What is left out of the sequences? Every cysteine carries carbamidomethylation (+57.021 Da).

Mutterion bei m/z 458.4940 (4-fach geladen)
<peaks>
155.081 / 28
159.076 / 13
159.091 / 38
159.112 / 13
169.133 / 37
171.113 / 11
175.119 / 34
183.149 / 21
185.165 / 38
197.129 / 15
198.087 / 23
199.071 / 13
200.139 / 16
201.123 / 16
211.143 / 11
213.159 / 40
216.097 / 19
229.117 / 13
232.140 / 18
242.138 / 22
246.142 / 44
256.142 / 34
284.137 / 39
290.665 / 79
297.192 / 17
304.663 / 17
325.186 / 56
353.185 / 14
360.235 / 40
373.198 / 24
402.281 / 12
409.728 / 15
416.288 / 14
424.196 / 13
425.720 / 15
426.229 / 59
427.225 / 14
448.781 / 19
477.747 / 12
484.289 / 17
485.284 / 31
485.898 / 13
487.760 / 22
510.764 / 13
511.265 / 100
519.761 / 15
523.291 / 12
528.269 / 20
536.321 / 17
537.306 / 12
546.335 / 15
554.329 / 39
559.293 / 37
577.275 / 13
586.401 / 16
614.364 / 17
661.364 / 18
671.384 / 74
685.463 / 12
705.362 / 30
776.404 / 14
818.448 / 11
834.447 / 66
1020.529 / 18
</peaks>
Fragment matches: 402.28 y3+; 614.36 y5+; 671.38 y6+; 834.45 y7+; 1020.53 y8+; 510.76 y8++; 559.29 y9++; 373.20 y9+++; 200.14 b2+; 297.19 b3+; 159.09 immonium W
Proposed sequence: AKPVSSGSPWYGPDRVK (confidence 99%)
Modifications: none
Intensity explained: 20%
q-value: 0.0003
Measured neutral mass: 1829.947 Da

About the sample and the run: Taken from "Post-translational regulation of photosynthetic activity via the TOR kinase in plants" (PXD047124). The origin of the sample is Nicotiana benthamiana. Recorded for this sample: material: leaf; treatment: vehicle (DMSO). Enzyme used for proteolysis: trypsin. Acquired on Q Exactive with HCD.